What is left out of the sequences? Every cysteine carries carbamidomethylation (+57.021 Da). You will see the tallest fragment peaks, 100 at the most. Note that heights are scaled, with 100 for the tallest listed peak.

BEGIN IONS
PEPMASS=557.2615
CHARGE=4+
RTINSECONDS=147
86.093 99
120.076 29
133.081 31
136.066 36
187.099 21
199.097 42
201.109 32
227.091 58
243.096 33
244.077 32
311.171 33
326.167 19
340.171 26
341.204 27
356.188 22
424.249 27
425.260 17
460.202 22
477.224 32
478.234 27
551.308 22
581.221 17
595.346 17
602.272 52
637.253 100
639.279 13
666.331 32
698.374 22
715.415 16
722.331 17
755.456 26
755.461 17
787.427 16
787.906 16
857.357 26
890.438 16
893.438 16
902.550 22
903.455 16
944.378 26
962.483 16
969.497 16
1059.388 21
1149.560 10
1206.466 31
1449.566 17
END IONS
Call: GANLIVLPELFDSGYCTNDK
Posterior probability: 90%
Formula: C98H152N24O33S; Mass error: -22.7 ppm; Cleavages seen: 6 of 19; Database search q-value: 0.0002; Measured neutral mass: 2225.017 Da; Residues the ladder does not order: G1-L4, I5-L10, S13-Y15, T17-K20
Peak identities:
L/I immonium 86.09
F immonium 120.08
b4+ 356.19
y4-NH3+ 460.20
y4+ 477.22
b6-NH3+ 551.31
internal PELFD 602.27
y5+ 637.25
y8+ 944.38
y9+ 1059.39
y10+ 1206.47

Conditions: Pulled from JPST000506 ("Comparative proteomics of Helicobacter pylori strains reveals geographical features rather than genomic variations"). Sample details: organism: Helicobacter pylori. Digestion of the proteins employed trypsin.